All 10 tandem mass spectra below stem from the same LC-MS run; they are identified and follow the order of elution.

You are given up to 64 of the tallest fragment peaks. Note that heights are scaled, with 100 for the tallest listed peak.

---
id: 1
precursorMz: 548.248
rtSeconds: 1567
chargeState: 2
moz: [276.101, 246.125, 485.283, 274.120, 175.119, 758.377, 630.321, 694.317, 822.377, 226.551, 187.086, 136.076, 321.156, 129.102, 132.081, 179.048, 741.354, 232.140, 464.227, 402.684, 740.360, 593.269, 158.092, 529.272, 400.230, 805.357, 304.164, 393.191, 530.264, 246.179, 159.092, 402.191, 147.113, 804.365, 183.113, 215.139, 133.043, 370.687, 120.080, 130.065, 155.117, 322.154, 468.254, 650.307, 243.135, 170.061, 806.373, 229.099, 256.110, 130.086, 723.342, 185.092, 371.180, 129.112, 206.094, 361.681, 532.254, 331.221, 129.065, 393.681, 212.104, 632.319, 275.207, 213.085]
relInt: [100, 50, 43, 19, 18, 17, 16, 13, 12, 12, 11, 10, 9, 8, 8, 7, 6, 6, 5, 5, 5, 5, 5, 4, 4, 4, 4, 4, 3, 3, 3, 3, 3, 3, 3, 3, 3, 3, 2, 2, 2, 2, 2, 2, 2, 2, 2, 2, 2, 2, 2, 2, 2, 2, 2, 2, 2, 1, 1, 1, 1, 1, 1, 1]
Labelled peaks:
m/z 129.112: immonium R
m/z 158.092: y1-NH3
m/z 159.092: immonium W
m/z 175.119: y1
m/z 246.125: a2
m/z 256.110: b2-H2O
m/z 274.120: b2
m/z 322.154: y2
m/z 393.191: y3
m/z 400.230: y4-CH4SO
m/z 402.684: y7-H2O++
m/z 464.227: y4
m/z 529.272: y5-CH4SO
m/z 593.269: y5
m/z 630.321: y6-CH4SO
m/z 694.317: y6
m/z 758.377: y7-CH4SO
m/z 804.365: y7-H2O
m/z 805.357: y7-NH3
m/z 822.377: y7
Suggested sequence: SWQTEAAM(+15.99)R
Est. probability: 0.99
Competing matches: none close
PTMs: oxidation on M8; Intensity explained: 40%; Neutral mass: 1094.481 Da; Order taken from the database: S1-W2

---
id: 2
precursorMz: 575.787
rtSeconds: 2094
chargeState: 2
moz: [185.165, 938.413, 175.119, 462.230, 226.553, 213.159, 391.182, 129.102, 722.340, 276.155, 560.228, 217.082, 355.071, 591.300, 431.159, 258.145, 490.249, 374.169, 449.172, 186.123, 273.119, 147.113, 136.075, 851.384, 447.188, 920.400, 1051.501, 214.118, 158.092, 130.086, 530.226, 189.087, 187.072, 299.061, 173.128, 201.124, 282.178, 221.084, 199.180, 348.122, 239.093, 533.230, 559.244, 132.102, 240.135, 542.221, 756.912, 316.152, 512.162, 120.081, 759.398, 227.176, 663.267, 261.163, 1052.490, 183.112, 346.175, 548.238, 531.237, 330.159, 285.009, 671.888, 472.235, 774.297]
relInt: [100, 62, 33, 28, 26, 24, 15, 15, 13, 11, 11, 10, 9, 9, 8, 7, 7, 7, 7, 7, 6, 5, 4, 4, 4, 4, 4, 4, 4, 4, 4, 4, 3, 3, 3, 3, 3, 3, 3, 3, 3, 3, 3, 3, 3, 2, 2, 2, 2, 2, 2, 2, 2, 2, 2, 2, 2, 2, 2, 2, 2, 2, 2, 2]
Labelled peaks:
m/z 129.102: y1-H2O
m/z 130.086: y1-NH3
m/z 147.113: y1
m/z 173.128: int IS-CO
m/z 183.112: int IS-H2O
m/z 185.165: a2
m/z 189.087: int SE-CO
m/z 201.124: int IS
m/z 213.159: b2
m/z 217.082: int SE
m/z 258.145: y2-H2O
m/z 276.155: y2
m/z 282.178: b3-H2O
m/z 316.152: int TVD
m/z 348.122: int SEM
m/z 391.182: y3
m/z 447.188: int MTVD
m/z 449.172: int SEMT
m/z 472.235: y4-H2O
m/z 490.249: y4
m/z 591.300: y5
m/z 722.340: y6
m/z 851.384: y7
m/z 920.400: y8-H2O
m/z 938.413: y8
m/z 1051.501: y9
Suggested sequence: VISEMTVDEK
Est. probability: 0.99
Competing matches: none close
PTMs: none; Intensity explained: 61%; Neutral mass: 1149.559 Da; Order taken from the database: none

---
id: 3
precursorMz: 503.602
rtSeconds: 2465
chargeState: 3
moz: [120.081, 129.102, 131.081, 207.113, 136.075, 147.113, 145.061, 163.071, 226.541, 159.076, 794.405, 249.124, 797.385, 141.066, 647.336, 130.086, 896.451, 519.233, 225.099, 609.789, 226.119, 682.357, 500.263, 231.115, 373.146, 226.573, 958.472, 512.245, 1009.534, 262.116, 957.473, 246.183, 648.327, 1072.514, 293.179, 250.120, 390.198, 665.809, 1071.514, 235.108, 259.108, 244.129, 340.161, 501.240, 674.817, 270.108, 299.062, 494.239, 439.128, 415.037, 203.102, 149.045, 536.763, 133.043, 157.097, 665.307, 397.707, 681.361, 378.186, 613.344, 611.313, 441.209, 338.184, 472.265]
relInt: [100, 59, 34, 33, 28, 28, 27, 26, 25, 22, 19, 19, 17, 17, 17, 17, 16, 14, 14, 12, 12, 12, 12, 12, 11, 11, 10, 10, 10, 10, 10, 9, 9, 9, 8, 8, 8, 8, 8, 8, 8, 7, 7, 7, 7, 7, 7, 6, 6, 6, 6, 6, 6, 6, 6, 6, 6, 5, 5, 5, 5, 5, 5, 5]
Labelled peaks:
m/z 120.081: immonium F
m/z 129.102: y1-H2O
m/z 130.086: y1-NH3
m/z 133.043: immonium C(cam)
m/z 136.075: immonium Y
m/z 147.113: y1
m/z 246.183: y2
m/z 338.184: int SHI
m/z 439.128: int DYC(+57.02)
m/z 472.265: a4
m/z 500.263: b4
m/z 613.344: b5
m/z 681.361: y11++
m/z 682.357: y5
m/z 797.385: y6
m/z 896.451: y7
m/z 1009.534: y8
Suggested sequence: FKSHIVDYC(+57.02)IVK
Est. probability: 0.99
Competing matches: none close
PTMs: carbamidomethylation on C9; Intensity explained: 39%; Neutral mass: 1507.784 Da; Order taken from the database: K2-H4, Y8-I10
Looks chimeric with: GTEFNYFKENEK, charge 3, m/z 502.57; its peaks: b2 159.076, y3 390.198, y5 647.336, y6 794.405, y8 1071.514

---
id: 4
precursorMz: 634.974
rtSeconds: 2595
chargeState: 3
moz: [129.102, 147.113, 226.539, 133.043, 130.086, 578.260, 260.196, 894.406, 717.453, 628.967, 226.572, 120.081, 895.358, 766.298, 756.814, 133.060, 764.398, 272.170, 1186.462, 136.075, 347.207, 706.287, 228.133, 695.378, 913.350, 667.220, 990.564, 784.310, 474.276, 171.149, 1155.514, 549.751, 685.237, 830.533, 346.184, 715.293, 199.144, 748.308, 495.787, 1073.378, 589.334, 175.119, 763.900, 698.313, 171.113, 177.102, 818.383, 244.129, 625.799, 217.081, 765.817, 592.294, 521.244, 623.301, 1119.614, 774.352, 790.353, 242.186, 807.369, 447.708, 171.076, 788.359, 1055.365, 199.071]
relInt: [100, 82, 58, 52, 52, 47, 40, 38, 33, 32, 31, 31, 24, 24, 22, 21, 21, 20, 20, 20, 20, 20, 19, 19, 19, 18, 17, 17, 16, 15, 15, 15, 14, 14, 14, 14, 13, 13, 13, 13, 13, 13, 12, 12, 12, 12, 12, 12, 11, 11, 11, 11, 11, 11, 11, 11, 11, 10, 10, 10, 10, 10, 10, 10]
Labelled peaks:
m/z 129.102: y1-H2O
m/z 130.086: y1-NH3
m/z 133.043: immonium C(cam)
m/z 147.113: y1
m/z 199.071: b2-H2O
m/z 217.081: b2
m/z 242.186: y2-H2O
m/z 244.129: int KD
m/z 260.196: y2
m/z 495.787: y8++
m/z 628.967: precursor-H2O+++
m/z 667.220: b6-H2O
m/z 685.237: b6
m/z 695.378: y12++
m/z 706.287: b12-H2O++
m/z 715.293: b12++
m/z 717.453: y6
m/z 756.814: b13-H2O++
m/z 763.900: y13++
m/z 764.398: y13++ isotope
m/z 765.817: b13++
m/z 766.298: b7-H2O
m/z 784.310: b7
m/z 830.533: y7
m/z 913.350: b8
m/z 990.564: y8
m/z 1055.365: b9-H2O
m/z 1073.378: b9
m/z 1119.614: y9
m/z 1186.462: b10
Suggested sequence: ESC(+57.02)HGNVEC(+57.02)IKDTILK
Est. probability: 0.99
Competing matches: none close
PTMs: carbamidomethylation on C3 and carbamidomethylation on C9; Intensity explained: 55%; Neutral mass: 1901.900 Da; Order taken from the database: E1-S2, G5-N6, K11-D12

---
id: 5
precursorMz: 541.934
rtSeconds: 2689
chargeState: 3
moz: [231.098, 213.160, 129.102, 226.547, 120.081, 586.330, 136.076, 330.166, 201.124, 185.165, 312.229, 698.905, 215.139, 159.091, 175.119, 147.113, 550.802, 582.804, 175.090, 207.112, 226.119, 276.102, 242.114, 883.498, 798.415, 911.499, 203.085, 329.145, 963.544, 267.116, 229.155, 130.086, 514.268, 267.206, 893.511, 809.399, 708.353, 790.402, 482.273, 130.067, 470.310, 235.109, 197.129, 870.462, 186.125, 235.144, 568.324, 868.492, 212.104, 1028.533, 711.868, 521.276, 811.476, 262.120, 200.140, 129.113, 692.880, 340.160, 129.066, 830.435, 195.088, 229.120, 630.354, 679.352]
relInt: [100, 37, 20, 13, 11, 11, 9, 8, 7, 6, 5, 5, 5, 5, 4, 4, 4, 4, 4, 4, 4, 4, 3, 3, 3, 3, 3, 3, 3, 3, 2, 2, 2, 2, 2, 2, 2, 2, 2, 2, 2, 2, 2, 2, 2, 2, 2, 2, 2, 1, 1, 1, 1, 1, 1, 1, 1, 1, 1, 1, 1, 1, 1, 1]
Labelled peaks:
m/z 129.113: immonium R
m/z 159.091: immonium W
m/z 175.090: a2
m/z 175.119: y1
m/z 203.085: b2
m/z 470.310: y4-CH4SO
m/z 482.273: y9-CH4SO++
m/z 514.268: y9++
m/z 550.802: y10-CH4SO++
m/z 582.804: y10++
m/z 630.354: y5-NH3
m/z 963.544: y9-CH4SO
Suggested sequence: MAAWHGADHIM(+15.99)VIR
Est. probability: 0.90
Competing matches: none close
PTMs: oxidation on M11; Intensity explained: 10%; Neutral mass: 1622.780 Da; Order taken from the database: M1-A2, A3-W4, G6-I13

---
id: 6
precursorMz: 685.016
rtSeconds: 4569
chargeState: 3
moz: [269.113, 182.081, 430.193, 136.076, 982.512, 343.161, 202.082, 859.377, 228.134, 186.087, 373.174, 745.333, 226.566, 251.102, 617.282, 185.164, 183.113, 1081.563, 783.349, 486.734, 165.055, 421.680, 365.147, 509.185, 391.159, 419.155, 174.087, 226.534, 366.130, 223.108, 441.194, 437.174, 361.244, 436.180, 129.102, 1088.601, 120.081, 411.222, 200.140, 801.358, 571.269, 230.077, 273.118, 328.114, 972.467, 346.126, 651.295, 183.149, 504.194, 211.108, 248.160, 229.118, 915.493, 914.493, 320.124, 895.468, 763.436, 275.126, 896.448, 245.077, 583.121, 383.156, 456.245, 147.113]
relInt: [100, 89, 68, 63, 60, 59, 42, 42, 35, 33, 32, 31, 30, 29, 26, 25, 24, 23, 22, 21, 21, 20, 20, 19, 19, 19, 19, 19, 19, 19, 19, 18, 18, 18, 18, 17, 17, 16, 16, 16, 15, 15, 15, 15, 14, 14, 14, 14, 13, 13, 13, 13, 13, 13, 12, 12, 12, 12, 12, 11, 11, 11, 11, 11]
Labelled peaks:
m/z 129.102: y1-H2O
m/z 136.076: immonium Y
m/z 147.113: y1
m/z 248.160: y2
m/z 275.126: b2
m/z 343.161: int DNL
m/z 361.244: y3
m/z 373.174: b6++
m/z 421.680: b7-NH3++
m/z 430.193: b7++
m/z 486.734: b8++
m/z 504.194: b4
m/z 509.185: int SEYE
m/z 571.269: b10-NH3++
m/z 617.282: b5
m/z 745.333: b6
m/z 859.377: b7
m/z 895.468: y7
m/z 972.467: b8
m/z 982.512: y8
m/z 1081.563: y9
Suggested sequence: HHDNLQNLVSEYEILTK
Est. probability: 0.99
Competing matches: none close
PTMs: none; Intensity explained: 39%; Neutral mass: 2052.026 Da; Order taken from the database: D3-N4, E11-I14

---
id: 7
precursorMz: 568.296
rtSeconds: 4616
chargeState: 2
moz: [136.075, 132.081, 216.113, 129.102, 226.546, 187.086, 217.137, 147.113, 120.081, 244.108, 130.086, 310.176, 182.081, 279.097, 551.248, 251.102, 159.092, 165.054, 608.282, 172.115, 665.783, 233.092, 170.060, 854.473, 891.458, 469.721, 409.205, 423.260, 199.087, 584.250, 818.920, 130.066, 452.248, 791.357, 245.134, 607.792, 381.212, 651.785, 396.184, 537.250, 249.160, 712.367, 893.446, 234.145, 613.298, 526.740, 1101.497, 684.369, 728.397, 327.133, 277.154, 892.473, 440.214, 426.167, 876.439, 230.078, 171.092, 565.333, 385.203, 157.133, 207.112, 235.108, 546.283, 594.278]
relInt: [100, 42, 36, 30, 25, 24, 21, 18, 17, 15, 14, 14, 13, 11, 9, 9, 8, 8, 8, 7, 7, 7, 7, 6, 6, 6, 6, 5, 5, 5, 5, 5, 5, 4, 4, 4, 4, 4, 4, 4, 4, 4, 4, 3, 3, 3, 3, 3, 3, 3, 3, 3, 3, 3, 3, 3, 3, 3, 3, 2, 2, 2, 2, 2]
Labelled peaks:
m/z 120.081: immonium F
m/z 129.102: y1-H2O
m/z 130.086: y1-NH3
m/z 136.075: immonium Y
m/z 147.113: y1
m/z 217.137: a2
m/z 234.145: y2
m/z 245.134: b2
m/z 381.212: y3
m/z 440.214: int IYY
m/z 452.248: y4
m/z 565.333: y5
m/z 728.397: y6
m/z 891.458: y7
Suggested sequence: MIYYLAFSK
Est. probability: 0.99
Competing matches: none close
PTMs: none; Intensity explained: 38%; Neutral mass: 1134.577 Da; Order taken from the database: M1-I2

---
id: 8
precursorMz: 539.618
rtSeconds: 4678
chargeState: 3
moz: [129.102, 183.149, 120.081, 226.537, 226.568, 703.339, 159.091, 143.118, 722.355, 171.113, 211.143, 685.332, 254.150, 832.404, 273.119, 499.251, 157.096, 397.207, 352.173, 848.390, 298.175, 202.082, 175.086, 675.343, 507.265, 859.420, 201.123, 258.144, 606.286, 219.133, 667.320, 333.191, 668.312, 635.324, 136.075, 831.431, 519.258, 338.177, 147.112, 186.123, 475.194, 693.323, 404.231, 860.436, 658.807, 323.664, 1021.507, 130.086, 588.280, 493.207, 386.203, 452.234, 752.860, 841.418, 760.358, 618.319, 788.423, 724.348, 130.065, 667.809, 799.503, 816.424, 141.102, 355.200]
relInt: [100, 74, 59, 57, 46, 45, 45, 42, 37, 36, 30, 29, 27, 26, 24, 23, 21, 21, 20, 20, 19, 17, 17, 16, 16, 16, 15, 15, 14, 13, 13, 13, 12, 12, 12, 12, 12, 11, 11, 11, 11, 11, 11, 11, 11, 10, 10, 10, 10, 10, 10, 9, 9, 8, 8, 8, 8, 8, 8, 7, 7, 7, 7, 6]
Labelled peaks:
m/z 120.081: immonium F
m/z 202.082: b2
m/z 273.119: b3
m/z 386.203: b4
m/z 507.265: y4
m/z 635.324: y5
m/z 722.355: y6
m/z 1021.507: y9
Suggested sequence: NSAIPLADISQFNAR
Est. probability: 0.90
Competing matches: none close
PTMs: none; Intensity explained: 15%; Neutral mass: 1615.832 Da; Order taken from the database: N1-S2, P5-L6, A7-I9, F12-R15

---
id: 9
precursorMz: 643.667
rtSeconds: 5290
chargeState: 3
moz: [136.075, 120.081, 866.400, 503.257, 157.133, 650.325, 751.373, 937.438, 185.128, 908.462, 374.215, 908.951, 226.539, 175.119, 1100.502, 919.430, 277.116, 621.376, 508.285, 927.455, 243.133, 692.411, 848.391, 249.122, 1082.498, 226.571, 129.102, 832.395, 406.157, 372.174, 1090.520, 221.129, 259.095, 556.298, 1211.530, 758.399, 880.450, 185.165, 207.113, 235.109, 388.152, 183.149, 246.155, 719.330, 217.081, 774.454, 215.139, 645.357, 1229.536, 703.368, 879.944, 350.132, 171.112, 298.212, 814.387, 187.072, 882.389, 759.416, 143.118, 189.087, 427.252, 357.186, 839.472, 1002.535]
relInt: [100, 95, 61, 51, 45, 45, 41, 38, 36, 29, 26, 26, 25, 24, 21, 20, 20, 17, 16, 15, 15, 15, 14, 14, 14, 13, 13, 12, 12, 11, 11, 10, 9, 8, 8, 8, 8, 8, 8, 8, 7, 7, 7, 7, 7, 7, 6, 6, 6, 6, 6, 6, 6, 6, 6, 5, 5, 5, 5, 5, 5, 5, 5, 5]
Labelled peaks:
m/z 120.081: immonium F
m/z 136.075: immonium Y
m/z 143.118: a2
m/z 171.112: b2
m/z 175.119: y1
m/z 508.285: y4
m/z 621.376: y5
m/z 692.411: y6
m/z 758.399: y12++
m/z 839.472: y7
m/z 879.944: y14++
m/z 880.450: y14++ isotope
m/z 908.462: y15++
m/z 927.455: b8
m/z 1002.535: y8
m/z 1090.520: b9
Suggested sequence: LGNEERIDYFALSFVR
Est. probability: 0.99
Competing matches: none close
PTMs: none; Intensity explained: 33%; Neutral mass: 1927.979 Da; Order taken from the database: N3-E4, E5-D8, S13-V15

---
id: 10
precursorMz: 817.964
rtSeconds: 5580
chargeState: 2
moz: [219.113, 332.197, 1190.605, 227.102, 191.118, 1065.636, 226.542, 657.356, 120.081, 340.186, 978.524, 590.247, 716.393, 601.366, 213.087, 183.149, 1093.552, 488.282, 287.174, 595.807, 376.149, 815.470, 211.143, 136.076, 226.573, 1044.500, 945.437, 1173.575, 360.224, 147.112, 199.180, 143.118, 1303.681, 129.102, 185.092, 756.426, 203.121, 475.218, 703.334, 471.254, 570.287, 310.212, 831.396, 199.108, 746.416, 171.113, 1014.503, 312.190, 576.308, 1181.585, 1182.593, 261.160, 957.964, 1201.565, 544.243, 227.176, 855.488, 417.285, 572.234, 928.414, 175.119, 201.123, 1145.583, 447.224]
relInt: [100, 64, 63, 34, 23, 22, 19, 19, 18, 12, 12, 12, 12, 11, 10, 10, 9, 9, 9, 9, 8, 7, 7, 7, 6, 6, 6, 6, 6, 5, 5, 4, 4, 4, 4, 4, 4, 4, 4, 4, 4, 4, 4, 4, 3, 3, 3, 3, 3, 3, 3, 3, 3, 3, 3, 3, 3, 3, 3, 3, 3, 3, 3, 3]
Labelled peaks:
m/z 129.102: y1-H2O
m/z 147.112: y1
m/z 203.121: a2
m/z 570.287: b5
m/z 657.356: y6
m/z 756.426: y7
m/z 855.488: y8
m/z 1065.636: y10
Suggested sequence: MVPEIPLVVPEINGK
Est. probability: 0.90
Competing matches: none close
PTMs: none; Intensity explained: 10%; Neutral mass: 1633.913 Da; Order taken from the database: M1-I5, P6-L7, P10-G14
Looks chimeric with: AFLLPDYVDIQNVK, charge 2, m/z 817.94; its peaks: b2 219.113, b3 332.197, y3 360.224, y4 488.282, y5 601.366, y6 716.393, y8 978.524, y9 1093.552, y10 1190.605, y11 1303.681

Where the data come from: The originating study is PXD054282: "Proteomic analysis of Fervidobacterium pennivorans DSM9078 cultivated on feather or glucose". organism=Fervidobacterium pennivorans DSM 9078. Recorded for this sample: strain: DSM 9078; genome: CP003260. Digestion of the proteins employed trypsin. Spectra were acquired on Orbitrap Exploris 480.